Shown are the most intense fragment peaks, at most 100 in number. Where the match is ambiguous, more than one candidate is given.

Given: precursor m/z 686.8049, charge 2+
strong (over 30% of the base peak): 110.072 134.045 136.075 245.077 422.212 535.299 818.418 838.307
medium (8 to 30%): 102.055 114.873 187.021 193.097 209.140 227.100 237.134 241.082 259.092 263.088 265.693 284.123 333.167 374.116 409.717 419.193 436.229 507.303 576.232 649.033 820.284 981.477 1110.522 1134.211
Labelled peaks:
y(1) +D: 134.045
y(2) +E: 263.088
y(7): 838.307
b(2) +HV: 237.134
b(4) +NA: 422.212
b(5) +L: 535.299
b(8) +PEG: 818.418
b(8)^2: 409.717
b(9) +Y: 981.477
b(10) +E: 1110.522
y(2)-H2O: 245.077
y(3)-H2O: 374.116
b(3)-H2O: 333.167
a(2): 209.140
a(5): 507.303
int. PE: 227.100
int. EE-H2O: 241.082
int. EE: 259.092
int. PEG: 284.123
int. PEGYE: 576.232
Imm-E: 102.055
Imm-H: 110.072
Imm-Y: 136.075
Candidate peptides:
1. HVNALPEGYEED 0.99
Elemental formula: C59H85N15O23; Precursor neutral mass: 1371.595 Da

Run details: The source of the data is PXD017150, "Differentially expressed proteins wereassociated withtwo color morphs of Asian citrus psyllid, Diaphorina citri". organism=Diaphorina citri. Digest: trypsin. Spectra from Q Exactive.